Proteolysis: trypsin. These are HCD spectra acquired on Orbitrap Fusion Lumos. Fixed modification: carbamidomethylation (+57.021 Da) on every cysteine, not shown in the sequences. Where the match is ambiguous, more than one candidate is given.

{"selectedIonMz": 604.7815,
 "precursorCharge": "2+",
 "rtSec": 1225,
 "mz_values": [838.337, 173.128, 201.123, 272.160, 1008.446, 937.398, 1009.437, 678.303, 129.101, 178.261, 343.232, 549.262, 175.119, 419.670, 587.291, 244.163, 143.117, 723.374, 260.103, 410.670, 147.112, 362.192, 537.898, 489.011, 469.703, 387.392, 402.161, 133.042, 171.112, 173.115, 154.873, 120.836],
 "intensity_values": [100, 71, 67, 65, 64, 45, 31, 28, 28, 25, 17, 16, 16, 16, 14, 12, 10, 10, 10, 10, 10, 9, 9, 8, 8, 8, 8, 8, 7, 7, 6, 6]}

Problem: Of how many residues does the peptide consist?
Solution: The peptide has 11 residues.

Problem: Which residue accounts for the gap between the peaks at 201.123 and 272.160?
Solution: Subtraction gives 71.037, which matches the residue mass of alanine (A) (71.037).

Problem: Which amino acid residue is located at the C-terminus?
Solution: It is arginine (R).

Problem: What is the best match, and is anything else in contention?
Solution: SLAVCEESSAR, probability 99%

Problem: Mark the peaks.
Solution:
- 133.042: imm(C(cam))
- 143.117: internal AV-CO
- 171.112: internal AV
- 173.128: a2
- 175.119: y1
- 201.123: b2
- 244.163: a3
- 272.160: b3
- 410.670: y7-H2O++
- 419.670: y7++
- 549.262: y5
- 678.303: y6
- 838.337: y7
- 937.398: y8
- 1008.446: y9

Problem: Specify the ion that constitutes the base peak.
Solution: The signal at m/z 838.337 is annotated y7: the last 7 residues (CEESSAR), charge 1+.